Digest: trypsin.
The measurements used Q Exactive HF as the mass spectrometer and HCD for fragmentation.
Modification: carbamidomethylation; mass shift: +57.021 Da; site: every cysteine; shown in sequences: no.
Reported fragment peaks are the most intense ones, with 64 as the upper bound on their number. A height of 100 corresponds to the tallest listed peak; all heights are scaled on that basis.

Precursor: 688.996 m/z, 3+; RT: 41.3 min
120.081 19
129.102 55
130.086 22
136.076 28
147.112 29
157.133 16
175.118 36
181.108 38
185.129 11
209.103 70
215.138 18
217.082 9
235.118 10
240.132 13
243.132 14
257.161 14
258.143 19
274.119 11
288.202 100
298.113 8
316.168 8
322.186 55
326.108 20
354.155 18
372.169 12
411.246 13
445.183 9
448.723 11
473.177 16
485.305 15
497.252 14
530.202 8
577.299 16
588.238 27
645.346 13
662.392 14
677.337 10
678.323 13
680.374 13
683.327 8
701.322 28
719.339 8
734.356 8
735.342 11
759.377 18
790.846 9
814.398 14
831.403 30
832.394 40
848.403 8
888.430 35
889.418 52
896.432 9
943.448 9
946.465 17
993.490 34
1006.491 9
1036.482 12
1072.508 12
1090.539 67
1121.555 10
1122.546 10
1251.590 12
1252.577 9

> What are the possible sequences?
{"HAYSEILEEPHNCPLQK": 0.99}

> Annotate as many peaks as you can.
129.102 y1-H2O
130.086 y1-NH3
136.076 imm. Y
147.112 y1
181.108 a2
209.103 b2
257.161 y2-H2O
258.143 y2-NH3
354.155 b3-H2O
372.169 b3
448.723 y7++
485.305 y4
497.252 y8++
588.238 b5
645.346 y5
683.327 precursor-NH3+++
701.322 b6
759.377 y6
790.846 b13++
814.398 b7
896.432 y7
943.448 b8
993.490 y8
1072.508 b9
1122.546 y9
1251.590 y10

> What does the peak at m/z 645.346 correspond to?
Ion: y5. m/z: 645.346. Corresponds to the last 5 residues (CPLQK), charge 1+.

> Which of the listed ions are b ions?
b2, b3, b5, b6, b7, b8, b9 and b13.